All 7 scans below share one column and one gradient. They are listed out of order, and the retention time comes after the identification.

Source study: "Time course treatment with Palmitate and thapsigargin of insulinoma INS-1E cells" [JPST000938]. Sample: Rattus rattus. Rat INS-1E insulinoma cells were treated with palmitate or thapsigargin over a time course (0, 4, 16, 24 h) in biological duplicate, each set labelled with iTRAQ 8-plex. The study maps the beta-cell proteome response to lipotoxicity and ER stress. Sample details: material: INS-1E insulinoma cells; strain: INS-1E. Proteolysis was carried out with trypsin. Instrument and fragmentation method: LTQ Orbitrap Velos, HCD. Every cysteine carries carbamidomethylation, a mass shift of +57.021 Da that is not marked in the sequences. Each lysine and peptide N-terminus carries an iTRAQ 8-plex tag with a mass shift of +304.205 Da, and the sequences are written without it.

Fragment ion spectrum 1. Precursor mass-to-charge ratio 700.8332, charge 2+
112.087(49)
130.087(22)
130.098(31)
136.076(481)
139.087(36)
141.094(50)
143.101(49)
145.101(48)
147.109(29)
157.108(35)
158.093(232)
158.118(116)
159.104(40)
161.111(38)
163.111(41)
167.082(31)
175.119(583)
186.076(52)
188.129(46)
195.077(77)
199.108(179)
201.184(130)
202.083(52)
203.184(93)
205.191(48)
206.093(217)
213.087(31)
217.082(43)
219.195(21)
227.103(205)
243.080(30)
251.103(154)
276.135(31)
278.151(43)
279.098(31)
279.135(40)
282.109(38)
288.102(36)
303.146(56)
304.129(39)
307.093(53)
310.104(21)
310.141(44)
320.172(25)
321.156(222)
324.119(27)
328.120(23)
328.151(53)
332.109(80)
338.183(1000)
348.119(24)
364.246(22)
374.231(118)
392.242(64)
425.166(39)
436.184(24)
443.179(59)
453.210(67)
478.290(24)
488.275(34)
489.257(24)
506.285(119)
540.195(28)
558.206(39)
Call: SNPETDDYR (prob. 99%)
Peak labels: imm(R-NH3) = 112.087, imm(Y) = 136.076, y1-H2O = 157.108, y1-NH3 = 158.093, y1 = 175.119, int(PE-CO) = 199.108, int(TD) = 217.082, int(PE) = 227.103, int(DY-CO) = 251.103, int(DY) = 279.098, int(PET-H2O) = 310.141, y2-H2O = 320.172, y2-NH3 = 321.156, int(PET) = 328.151, int(TDD) = 332.109, y2 = 338.183, a1 = 364.246, b1 = 392.242, y3-NH3 = 436.184, int(PETD) = 443.179, y3 = 453.210, a2 = 478.290, b2-H2O = 488.275, b2-NH3 = 489.257, b2 = 506.285, int(PETDD) = 558.206
Retention time: 12.9 min

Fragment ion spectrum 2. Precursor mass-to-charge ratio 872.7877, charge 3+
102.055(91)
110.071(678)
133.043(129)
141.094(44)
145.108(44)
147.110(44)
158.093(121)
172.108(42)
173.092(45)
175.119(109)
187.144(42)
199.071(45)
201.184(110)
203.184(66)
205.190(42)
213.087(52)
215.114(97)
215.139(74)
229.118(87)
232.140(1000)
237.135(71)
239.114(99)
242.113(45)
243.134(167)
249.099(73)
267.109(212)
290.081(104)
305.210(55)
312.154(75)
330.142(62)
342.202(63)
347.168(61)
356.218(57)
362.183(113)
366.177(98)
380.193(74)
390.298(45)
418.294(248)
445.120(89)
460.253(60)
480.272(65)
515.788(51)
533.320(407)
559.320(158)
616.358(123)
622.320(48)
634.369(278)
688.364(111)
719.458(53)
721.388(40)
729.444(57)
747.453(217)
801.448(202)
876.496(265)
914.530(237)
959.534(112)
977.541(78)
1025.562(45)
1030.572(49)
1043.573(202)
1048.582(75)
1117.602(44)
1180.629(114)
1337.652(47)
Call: LDTLETACEVHEILEVLDGR (prob. 99%)
Peak labels: imm(E) = 102.055, imm(H) = 110.071, imm(C(cam)) = 133.043, y1-NH3 = 158.093, int(TA) = 173.092, y1 = 175.119, int(TL-CO) = 187.144, y2-NH3 = 215.114, int(TL) = 215.139, int(EV) = 229.118, y2 = 232.140, int(VH) = 237.135, int(HE-CO) = 239.114, int(LE) = 243.134, int(HE-H2O) = 249.099, int(HE) = 267.109, int(CE) = 290.081, tag ion = 305.210, y3-NH3 = 330.142, int(LEV) = 342.202, y3 = 347.168, int(EIL) = 356.218, int(HEI-H2O) = 362.183, int(EVH) = 366.177, int(HEI) = 380.193, a1 = 390.298, b1 = 418.294, y4 = 460.253, b2 = 533.320, y5 = 559.320, b3-H2O = 616.358, b3 = 634.369, y6 = 688.364, a4 = 719.458, b4-H2O = 729.444, b4 = 747.453, y7 = 801.448, b5 = 876.496, y8 = 914.530, b6-H2O = 959.534, b6 = 977.541, y9-H2O = 1025.562, b7-H2O = 1030.572, y9 = 1043.573, b7 = 1048.582, y10 = 1180.629, b9 = 1337.652
Retention time: 68.8 min

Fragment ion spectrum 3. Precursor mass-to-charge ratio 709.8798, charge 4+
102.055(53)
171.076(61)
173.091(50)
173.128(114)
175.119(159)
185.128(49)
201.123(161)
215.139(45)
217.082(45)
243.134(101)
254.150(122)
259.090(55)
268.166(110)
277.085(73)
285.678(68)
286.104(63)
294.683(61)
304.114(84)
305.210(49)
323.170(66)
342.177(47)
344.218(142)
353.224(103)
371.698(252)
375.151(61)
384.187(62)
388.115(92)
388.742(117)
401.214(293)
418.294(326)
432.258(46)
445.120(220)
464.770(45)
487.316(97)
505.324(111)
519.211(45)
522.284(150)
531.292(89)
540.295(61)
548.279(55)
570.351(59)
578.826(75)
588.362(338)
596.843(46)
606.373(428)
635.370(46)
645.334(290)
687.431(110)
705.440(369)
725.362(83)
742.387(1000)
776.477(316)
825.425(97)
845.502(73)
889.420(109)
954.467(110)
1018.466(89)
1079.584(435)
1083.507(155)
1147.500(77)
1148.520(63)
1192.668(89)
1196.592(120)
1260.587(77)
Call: LSTVASTDILATVLEEM(ox)PPFPER (prob. 99%)
Peak labels: imm(E) = 102.055, int(AT) = 173.091, int(TV-CO) = 173.128, y1 = 175.119, int(LA) = 185.128, int(TV) = 201.123, int(LE-CO) = 215.139, int(TD) = 217.082, int(LE) = 243.134, int(EE) = 259.090, int(EM(ox)) = 277.085, int(STD-H2O) = 286.104, int(STD) = 304.114, tag ion = 305.210, y5 2+ = 323.170, int(PPF) = 342.177, y6 2+ = 371.698, int(ASTD) = 375.151, y3-NH3 = 384.187, y3 = 401.214, b1 = 418.294, b2-H2O = 487.316, b2 = 505.324, int(LEEM(ox)) = 519.211, y4 = 548.279, b3-H2O = 588.362, b3 = 606.373, y5 = 645.334, b4-H2O = 687.431, b4 = 705.440, y6-NH3 = 725.362, y6 = 742.387, b5 = 776.477, y7-CH4SO = 825.425, b6-H2O = 845.502, y7 = 889.420, y8-CH4SO = 954.467, y8 = 1018.466, b8 = 1079.584, y9-CH4SO = 1083.507, y9 = 1147.500, y9 M+1 = 1148.520, b9 = 1192.668, y10-CH4SO = 1196.592, y10 = 1260.587
Retention time: 68.0 min

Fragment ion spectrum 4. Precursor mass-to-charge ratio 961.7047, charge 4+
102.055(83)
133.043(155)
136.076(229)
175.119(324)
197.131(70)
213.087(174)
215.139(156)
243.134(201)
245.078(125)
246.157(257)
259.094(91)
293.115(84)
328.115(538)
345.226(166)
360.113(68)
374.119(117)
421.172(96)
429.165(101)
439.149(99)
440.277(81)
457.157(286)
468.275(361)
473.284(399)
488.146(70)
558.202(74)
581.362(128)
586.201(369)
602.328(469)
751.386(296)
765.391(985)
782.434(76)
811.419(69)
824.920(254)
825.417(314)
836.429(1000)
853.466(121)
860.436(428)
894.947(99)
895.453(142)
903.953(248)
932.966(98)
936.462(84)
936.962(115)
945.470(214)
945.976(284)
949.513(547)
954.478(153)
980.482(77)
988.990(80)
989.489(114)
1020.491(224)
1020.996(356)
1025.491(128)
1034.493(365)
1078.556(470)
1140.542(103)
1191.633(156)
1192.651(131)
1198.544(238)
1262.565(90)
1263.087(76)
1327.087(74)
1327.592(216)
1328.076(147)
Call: YLSNAYAREEFASTCPDDEEIELAYEQVAR (prob. 99%)
Peak labels: imm(E) = 102.055, imm(C(cam)) = 133.043, imm(Y) = 136.076, y1 = 175.119, int(PD) = 213.087, int(EI-CO) = 215.139, int(EI) = 243.134, int(DE) = 245.078, y2 = 246.157, int(EE) = 259.094, int(YE) = 293.115, int(PDD) = 328.115, y3 = 345.226, int(DEE) = 374.119, int(YEQ) = 421.172, int(PDDE) = 457.157, b1 = 468.275, y4 = 473.284, int(CPDD) = 488.146, b2 = 581.362, int(PDDEE) = 586.201, y5 = 602.328, b10 2+ = 751.386, y6 = 765.391, b4 = 782.434, b11 2+ = 824.920, b11 2+ M+1 = 825.417, y7 = 836.429, b12 2+ = 860.436, b13-H2O 2+ = 894.947, b13-H2O 2+ M+1 = 895.453, b13 2+ = 903.953, b14-H2O 2+ = 945.470, b14-H2O 2+ M+1 = 945.976, y8 = 949.513, b14 2+ = 954.478, b15-H2O 2+ = 1025.491, b15 2+ = 1034.493, y9 = 1078.556, b17 2+ = 1140.542, y10 = 1191.633, y10 M+1 = 1192.651, b19 2+ = 1262.565, b19 2+ M+1 = 1263.087, b20 2+ = 1327.087, b20 2+ M+1 = 1327.592, b20 2+ M+2 = 1328.076
Retention time: 57.4 min

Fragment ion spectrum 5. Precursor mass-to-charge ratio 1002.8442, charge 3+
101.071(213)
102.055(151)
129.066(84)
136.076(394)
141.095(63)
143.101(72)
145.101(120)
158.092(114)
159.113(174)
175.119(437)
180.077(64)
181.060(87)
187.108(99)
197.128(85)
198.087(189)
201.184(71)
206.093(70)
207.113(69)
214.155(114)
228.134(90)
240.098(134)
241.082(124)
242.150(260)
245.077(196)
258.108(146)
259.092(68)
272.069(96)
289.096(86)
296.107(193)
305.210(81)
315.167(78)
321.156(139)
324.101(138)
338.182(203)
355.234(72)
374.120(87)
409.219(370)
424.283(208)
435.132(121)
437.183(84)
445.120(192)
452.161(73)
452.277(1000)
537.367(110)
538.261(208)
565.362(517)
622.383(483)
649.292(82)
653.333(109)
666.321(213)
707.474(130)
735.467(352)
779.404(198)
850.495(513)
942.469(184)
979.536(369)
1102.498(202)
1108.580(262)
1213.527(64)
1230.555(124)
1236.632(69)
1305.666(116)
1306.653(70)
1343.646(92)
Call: FLGLDEEQSVQLLQCYLQEAYR (prob. 99%)
Peak labels: imm(Q) = 101.071, imm(E) = 102.055, imm(Y) = 136.076, y1-NH3 = 158.092, int(SV-CO) = 159.113, y1 = 175.119, int(SV) = 187.108, int(QL-CO) = 214.155, int(VQ) = 228.134, int(EQ-H2O) = 240.098, int(EE-H2O) = 241.082, int(QL) = 242.150, int(DE) = 245.077, int(EQ) = 258.108, int(EE) = 259.092, int(QC) = 289.096, int(CY-CO) = 296.107, tag ion = 305.210, int(QSV) = 315.167, y2-NH3 = 321.156, int(CY) = 324.101, y2 = 338.182, int(QLL) = 355.234, int(DEE) = 374.120, y3 = 409.219, a1 = 424.283, int(CYL) = 437.183, int(QCY) = 452.161, b1 = 452.277, a2 = 537.367, y4 = 538.261, b2 = 565.362, b3 = 622.383, y5-NH3 = 649.292, y5 = 666.321, a4 = 707.474, b4 = 735.467, y6 = 779.404, b5 = 850.495, y7 = 942.469, b6 = 979.536, y8 = 1102.498, b7 = 1108.580, y9-NH3 = 1213.527, y9 = 1230.555, b8 = 1236.632, b9-H2O = 1305.666, b9-NH3 = 1306.653, y10 = 1343.646
Retention time: 72.2 min

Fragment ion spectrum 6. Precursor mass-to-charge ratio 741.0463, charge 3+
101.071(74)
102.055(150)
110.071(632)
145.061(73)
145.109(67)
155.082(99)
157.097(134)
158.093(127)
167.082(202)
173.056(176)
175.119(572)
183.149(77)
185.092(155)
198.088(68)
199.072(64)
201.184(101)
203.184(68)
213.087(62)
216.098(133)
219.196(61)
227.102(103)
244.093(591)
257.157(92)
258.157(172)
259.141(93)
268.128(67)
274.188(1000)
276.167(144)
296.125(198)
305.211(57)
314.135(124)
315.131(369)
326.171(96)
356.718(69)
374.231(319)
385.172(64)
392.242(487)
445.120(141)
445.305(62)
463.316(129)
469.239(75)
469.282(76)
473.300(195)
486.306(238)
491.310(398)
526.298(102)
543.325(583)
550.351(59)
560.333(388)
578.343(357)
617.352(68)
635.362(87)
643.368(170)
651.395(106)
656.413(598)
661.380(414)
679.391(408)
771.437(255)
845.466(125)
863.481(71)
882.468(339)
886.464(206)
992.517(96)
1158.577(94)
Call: SVSTPSEAGSQDDLGPLTR (prob. 99%)
Peak labels: imm(Q) = 101.071, imm(E) = 102.055, int(GS) = 145.061, int(GP) = 155.082, int(PS-CO) = 157.097, y1-NH3 = 158.093, int(PS-H2O) = 167.082, y1 = 175.119, int(PS) = 185.092, int(SQ-H2O) = 198.088, int(SQ) = 216.098, int(QD) = 244.093, y2-H2O = 258.157, y2-NH3 = 259.141, y2 = 276.167, int(PSE-H2O) = 296.125, tag ion = 305.211, int(PSE) = 314.135, int(PSEA) = 385.172, b1 = 392.242, a2 = 463.316, y4-NH3 = 469.282, b2-H2O = 473.300, y4 = 486.306, b2 = 491.310, y5-NH3 = 526.298, y5 = 543.325, a3 = 550.351, b3-H2O = 560.333, b3 = 578.343, a4 = 651.395, y6 = 656.413, b4-H2O = 661.380, b4 = 679.391, y7 = 771.437, b6-H2O = 845.466, b6 = 863.481, y8 = 886.464, b7 = 992.517, y11 = 1158.577
Retention time: 42.6 min

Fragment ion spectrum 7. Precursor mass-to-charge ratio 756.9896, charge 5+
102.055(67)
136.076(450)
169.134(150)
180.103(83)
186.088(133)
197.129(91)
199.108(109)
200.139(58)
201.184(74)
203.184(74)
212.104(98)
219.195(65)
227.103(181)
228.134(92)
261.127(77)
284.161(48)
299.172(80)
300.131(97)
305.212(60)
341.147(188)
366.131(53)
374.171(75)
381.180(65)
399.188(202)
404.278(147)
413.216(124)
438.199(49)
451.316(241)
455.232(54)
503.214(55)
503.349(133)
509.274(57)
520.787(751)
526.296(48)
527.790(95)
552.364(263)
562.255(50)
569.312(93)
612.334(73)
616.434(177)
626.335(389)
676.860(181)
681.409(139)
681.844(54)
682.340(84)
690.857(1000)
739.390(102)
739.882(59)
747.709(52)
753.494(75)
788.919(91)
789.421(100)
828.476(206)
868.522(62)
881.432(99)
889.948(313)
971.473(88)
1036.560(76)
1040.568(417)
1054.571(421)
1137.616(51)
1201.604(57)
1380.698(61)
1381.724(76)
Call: VVLHDGDPNEPVSDYINANIIM(ox)PEFETK (prob. 99%)
Peak labels: imm(E) = 102.055, imm(Y) = 136.076, int(PV-CO) = 169.134, int(NA) = 186.088, int(PV) = 197.129, int(EP-CO) = 199.108, int(IN-CO) = 200.139, int(PN) = 212.104, int(EP) = 227.103, int(IN) = 228.134, int(IM(ox)) = 261.127, int(PVS) = 284.161, int(INA) = 299.172, int(NAN) = 300.131, tag ion = 305.212, int(PNE) = 341.147, int(SDY) = 366.131, int(PEF) = 374.171, int(PVSD) = 399.188, b1 = 404.278, int(INAN) = 413.216, int(PNEP) = 438.199, y1 = 451.316, int(PEFE) = 503.214, b2 = 503.349, b7 2+ = 520.787, y6 2+ = 527.790, y2 = 552.364, int(PVSDY) = 562.255, b8 2+ = 569.312, b3 = 616.434, b9 2+ = 626.335, y3 = 681.409, b10-H2O 2+ = 681.844, b10-NH3 2+ = 682.340, b10 2+ = 690.857, b11 2+ = 739.390, b11 2+ M+1 = 739.882, b4 = 753.494, b12 2+ = 788.919, b12 2+ M+1 = 789.421, y4 = 828.476, b5 = 868.522, b14-NH3 2+ = 881.432, b14 2+ = 889.948, b15 2+ = 971.473, y6-H2O = 1036.560, b7 = 1040.568, y6 = 1054.571, b8 = 1137.616, y7 = 1201.604, b10 = 1380.698, b10 M+1 = 1381.724
Retention time: 56.7 min